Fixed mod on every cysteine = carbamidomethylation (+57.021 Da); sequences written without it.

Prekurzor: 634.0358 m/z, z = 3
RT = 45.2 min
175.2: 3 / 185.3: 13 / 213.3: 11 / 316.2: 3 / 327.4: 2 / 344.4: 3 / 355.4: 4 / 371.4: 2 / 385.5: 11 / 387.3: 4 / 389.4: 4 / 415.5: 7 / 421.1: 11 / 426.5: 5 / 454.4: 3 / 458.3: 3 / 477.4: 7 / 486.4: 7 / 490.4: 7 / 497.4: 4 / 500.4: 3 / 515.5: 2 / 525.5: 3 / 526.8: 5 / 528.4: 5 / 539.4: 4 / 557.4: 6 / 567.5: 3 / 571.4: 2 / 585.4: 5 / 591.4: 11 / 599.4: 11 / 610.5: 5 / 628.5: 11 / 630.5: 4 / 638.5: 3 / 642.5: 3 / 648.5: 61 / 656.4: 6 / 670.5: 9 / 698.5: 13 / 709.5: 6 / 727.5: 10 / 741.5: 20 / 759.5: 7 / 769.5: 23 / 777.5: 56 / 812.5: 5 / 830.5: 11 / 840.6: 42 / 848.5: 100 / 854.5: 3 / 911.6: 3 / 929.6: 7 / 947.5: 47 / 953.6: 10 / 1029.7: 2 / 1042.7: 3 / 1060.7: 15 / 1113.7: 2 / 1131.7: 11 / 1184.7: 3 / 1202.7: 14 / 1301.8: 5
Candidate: IVMALAVAALVAEGTTTIR (very high, 99%)
Formula: C84H150N22O25S | Theoretical neutral mass: 1899.0863 Da | Bond coverage: 14 of 18 | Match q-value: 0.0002 | Stretches of unproven order: I1-V2, A4-L5, T16-I18
Ion assignments:
175.2,y1+
185.3,a2+
213.3,b2+
344.4,b3+
385.5,b8++
387.3,a4+
421.1,b9++
477.4,b10++
490.4,y4+
500.4,a5+
528.4,b5+
557.4,y11-H2O++
571.4,a6+
591.4,y5+
599.4,b6+
628.5,precursor-H2O+++
630.5,y6-H2O+
648.5,y6+
670.5,a7+
698.5,b7+
741.5,a8+
759.5,y7-H2O+
769.5,b8+
777.5,y7+
830.5,y8-H2O+
840.6,b9+
848.5,y8+
854.5,b18-H2O++
929.6,y9-H2O+
947.5,y9+
953.6,b10+
1042.7,y10-H2O+
1060.7,y10+
1131.7,y11+
1184.7,y12-H2O+
1202.7,y12+
1301.8,y13+

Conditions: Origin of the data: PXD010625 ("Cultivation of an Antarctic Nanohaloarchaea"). Sample details: run type: fraction series; organism: Candidatus Nanohaloarchaeum antarcticus with Halorubrum lacusprofundi (enrichment co-culture); material: cells (whole cell protein extract); extract: SDS-PAGE gel slice, in-gel trypsin digest; fraction: gel slice 52-95 kDa. Proteins were digested with trypsin. Acquired on Orbitrap Fusion Lumos. Fragment tolerance: 0.5 m/z.